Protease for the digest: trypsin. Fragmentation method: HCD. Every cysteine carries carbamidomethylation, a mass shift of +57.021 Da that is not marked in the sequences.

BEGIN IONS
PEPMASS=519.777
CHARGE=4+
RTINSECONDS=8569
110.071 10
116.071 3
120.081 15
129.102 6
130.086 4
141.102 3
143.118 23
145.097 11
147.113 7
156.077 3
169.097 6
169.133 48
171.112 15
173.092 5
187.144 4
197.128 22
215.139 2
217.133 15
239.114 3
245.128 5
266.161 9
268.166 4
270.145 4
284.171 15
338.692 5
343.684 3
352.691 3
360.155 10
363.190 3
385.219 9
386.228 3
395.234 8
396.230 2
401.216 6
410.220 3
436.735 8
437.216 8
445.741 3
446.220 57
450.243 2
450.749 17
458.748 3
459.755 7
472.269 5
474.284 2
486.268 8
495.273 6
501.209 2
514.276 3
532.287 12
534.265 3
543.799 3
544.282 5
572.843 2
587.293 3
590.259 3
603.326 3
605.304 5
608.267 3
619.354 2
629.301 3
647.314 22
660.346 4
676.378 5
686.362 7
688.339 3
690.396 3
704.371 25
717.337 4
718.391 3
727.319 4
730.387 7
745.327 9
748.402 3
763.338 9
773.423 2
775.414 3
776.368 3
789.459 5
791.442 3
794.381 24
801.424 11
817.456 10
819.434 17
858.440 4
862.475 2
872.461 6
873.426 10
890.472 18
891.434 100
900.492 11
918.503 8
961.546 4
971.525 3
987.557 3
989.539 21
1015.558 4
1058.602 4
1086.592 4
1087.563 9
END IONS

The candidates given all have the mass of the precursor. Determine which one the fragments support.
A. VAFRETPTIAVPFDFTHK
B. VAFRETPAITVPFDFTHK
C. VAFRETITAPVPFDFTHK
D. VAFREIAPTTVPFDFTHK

C - VAFRETITAPVPFDFTHK. In terms of matched b and y ions, the counts are 18 for A, 19 for B, 23 for C and 13 for D.

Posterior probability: 99%
Fragment ions: 147.113 y1; 284.171 y2; 385.219 y3; 532.287 y4; 647.314 y5; 794.381 y6; 891.434 y7; 446.220 y7++; 1087.563 y9; 544.282 y9++; 363.190 y9+++; 171.112 b2; 474.284 b4; 603.326 b5; 704.371 b6; 352.691 b6++; 817.456 b7; 918.503 b8; 459.755 b8++; 989.539 b9; 495.273 b9++; 1086.592 b10; 543.799 b10++; 129.102 y1-H2O; 130.086 y1-NH3; 266.161 y2-H2O; 514.276 y4-H2O; 629.301 y5-H2O; 776.368 y6-H2O; 873.426 y7-H2O; 437.216 y7-H2O++; 686.362 b6-H2O; 343.684 b6-H2O++; 900.492 b8-H2O; 450.749 b8-H2O++; 971.525 b9-H2O; 486.268 b9-H2O++; 143.118 a2; 676.378 a6; 789.459 a7; 961.546 a9; 1058.602 a10; 141.102 internal AP-CO; 145.097 internal TA-CO; 169.097 internal AP; 169.133 internal PV-CO; 173.092 internal TA; 187.144 internal TI-CO; 197.128 internal PV; 215.139 internal TI; 217.133 internal PF-CO; 239.114 internal TH; 245.128 internal PF; 268.166 internal APV; 270.145 internal TAP; 360.155 internal PFD; 501.209 internal DFTH; 534.265 internal FRET; 608.267 internal PFDFT; 745.327 internal PFDFTH; 110.071 Imm-H; 120.081 Imm-F